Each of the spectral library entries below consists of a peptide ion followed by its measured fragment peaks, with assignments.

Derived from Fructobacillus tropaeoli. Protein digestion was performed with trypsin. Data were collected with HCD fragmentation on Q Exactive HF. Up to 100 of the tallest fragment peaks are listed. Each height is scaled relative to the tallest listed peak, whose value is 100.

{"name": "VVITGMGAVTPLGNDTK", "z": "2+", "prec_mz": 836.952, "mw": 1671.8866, "peak_list": {"56.050": 2,"59.671": 2,"67.763": 2,"69.070": 5,"72.077": 3,"72.081": [41, "immonium V"],"72.086": 1,"74.061": [3, "immonium T"],"78.982": 2,"84.045": 2,"84.081": [5, "immonium K-NH3"],"86.091": 4,"86.097": [79, "immonium L/I"],"97.742": 2,"101.071": 3,"104.053": [12, "immonium M"],"129.102": [5, "y1-H2O"],"130.086": [3, "y1-NH3"],"134.551": 2,"136.076": 2,"136.210": 2,"147.112": [7, "y1"],"150.298": 2,"159.077": [3, "int(TG)"],"171.149": [55, "a2"],"175.119": 2,"185.164": [4, "int(VI-CO)"],"187.144": [13, "int(IT-CO)"],"197.128": [4, "int(IT-H2O)"],"199.144": [100, "b2"],"201.123": [3, "int(VT)"],"211.144": [3, "int(PL)"],"213.159": [4, "int(VI)"],"215.139": [27, "int(IT)"],"228.133": [4, "int(GAV)"],"230.149": [2, "y2-H2O"],"237.159": 3,"242.150": 3,"248.162": [10, "y2"],"249.097": 6,"254.149": [9, "int(ITG-H2O)"],"255.172": 2,"258.142": 5,"267.206": 8,"272.159": [7, "int(ITG)"],"288.138": 3,"290.116": [4, "int(TGM)"],"296.194": [7, "int(VIT-H2O)"],"299.170": 4,"303.737": 14,"312.227": [18, "b3"],"314.207": [5, "int(VIT)"],"327.203": 4,"329.129": 2,"339.203": 11,"340.200": 2,"342.177": 3,"350.243": 5,"353.216": 2,"357.213": 9,"362.180": 4,"363.185": [5, "y3"],"371.228": [6, "int(VITG)"],"382.364": 2,"388.203": 2,"389.183": 9,"390.180": 2,"395.265": [2, "b4-H2O"],"400.164": 5,"403.202": [2, "int(ITGM)"],"413.275": [10, "b4"],"413.923": 3,"418.175": 6,"425.278": 2,"426.177": 2,"426.272": 3,"442.300": [4, "a5"],"452.285": [6, "b5-H2O"],"470.296": [5, "b5"],"477.231": [5, "y4"],"488.251": 7,"497.232": [9, "int(PLGND)"],"499.229": 6,"502.267": 4,"517.241": 6,"534.251": [16, "y5"],"581.263": 2,"583.329": [2, "b6-H2O"],"598.284": [4, "int(PLGNDT)"],"616.307": 4,"630.329": 5,"647.334": [3, "y6"],"714.013": 3,"727.357": [3, "y7-NH3"],"744.387": [22, "y7"],"845.430": [5, "y8"],"994.830": 2,"1409.126": 2,"1493.863": 3,"1722.632": 2}}
Certainty: 0.99

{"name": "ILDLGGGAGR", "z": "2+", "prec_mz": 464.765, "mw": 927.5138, "peak_list": {"55.055": 2,"56.050": 2,"69.071": 3,"70.066": 9,"72.081": 24,"74.061": 5,"84.045": 2,"84.081": 6,"86.097": [100, "immonium L/I"],"87.056": 1,"91.058": 1,"104.053": 2,"110.071": 9,"112.087": [1, "immonium R-NH3"],"115.087": 2,"120.081": 4,"129.102": 6,"130.086": 2,"136.075": 4,"147.113": 4,"157.097": 2,"158.093": [2, "y1-NH3"],"173.129": 1,"175.119": [3, "y1"],"199.180": [34, "a2"],"201.123": [5, "int(LD-CO)"],"204.135": 1,"215.115": [1, "y2-NH3"],"223.063": 1,"227.175": [13, "b2"],"229.119": [2, "int(LD)"],"233.096": 1,"243.109": [1, "int(GGGA)"],"246.181": 1,"303.725": 4,"342.202": [12, "b3"],"343.016": 2,"359.032": 1,"360.201": [1, "y4"],"361.025": 6,"417.219": [5, "y5"],"431.091": 2,"457.213": [1, "y6-NH3"],"474.241": [22, "y6"],"474.315": 1,"587.325": [11, "y7"],"602.313": 2,"702.352": [16, "y8"],"713.438": 2,"815.439": [1, "y9"],"816.461": 1}}
Certainty: 0.99

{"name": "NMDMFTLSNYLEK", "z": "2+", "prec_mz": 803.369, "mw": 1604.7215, "peak_list": {"55.509": 2,"56.050": 17,"70.066": 8,"72.081": 12,"74.061": [2, "immonium T"],"75.717": 2,"84.081": [9, "immonium K-NH3"],"86.097": [23, "immonium L/I"],"87.056": [14, "a1"],"88.040": [17, "immonium D"],"104.053": [31, "immonium M"],"109.387": 2,"110.072": 5,"115.093": 3,"118.942": 2,"120.081": [18, "immonium F"],"125.071": 6,"129.102": [10, "y1-H2O"],"130.086": [7, "y1-NH3"],"136.076": [7, "immonium Y"],"147.113": [19, "y1"],"153.065": 12,"159.059": 3,"170.092": 91,"171.077": 3,"173.074": 3,"187.144": 3,"201.069": 8,"202.082": [4, "int(SN)"],"212.166": 9,"212.192": 30,"214.156": 3,"218.096": [66, "a2"],"219.079": 6,"229.064": [23, "b2-NH3"],"231.112": [4, "int(FT-H2O)"],"233.757": 2,"240.135": 2,"243.134": [3, "int(LE)"],"246.090": [100, "b2"],"247.072": 15,"249.123": [4, "int(FT)"],"251.121": [4, "int(MF-CO)"],"258.146": [10, "y2-H2O"],"262.119": 3,"276.155": [12, "y2"],"277.155": [2, "int(YL)"],"278.114": [3, "int(NY)"],"279.115": [3, "int(MF)"],"285.089": 2,"302.080": 5,"303.749": 8,"315.168": [3, "int(LSN)"],"326.080": 5,"327.065": 5,"343.107": [5, "b3-H2O"],"344.090": [12, "b3-NH3"],"361.117": [87, "b3"],"365.144": [12, "int(SNY)"],"378.115": [5, "int(MDM)"],"388.098": 4,"389.238": [13, "y3"],"391.196": [4, "int(NYL)"],"394.140": [3, "int(DMF)"],"416.154": 3,"429.185": 2,"450.233": 4,"463.162": 7,"475.131": [3, "b4-NH3"],"478.232": [5, "int(LSNY)"],"492.158": [9, "b4"],"495.192": [3, "int(DMFT)"],"508.179": 3,"529.139": 2,"552.299": [10, "y4"],"561.270": 2,"579.283": 3,"598.293": 2,"599.889": 2,"666.344": [7, "y5"],"708.322": 2,"753.378": [14, "y6"],"866.448": 3,"1467.293": 3}}
Certainty: 0.99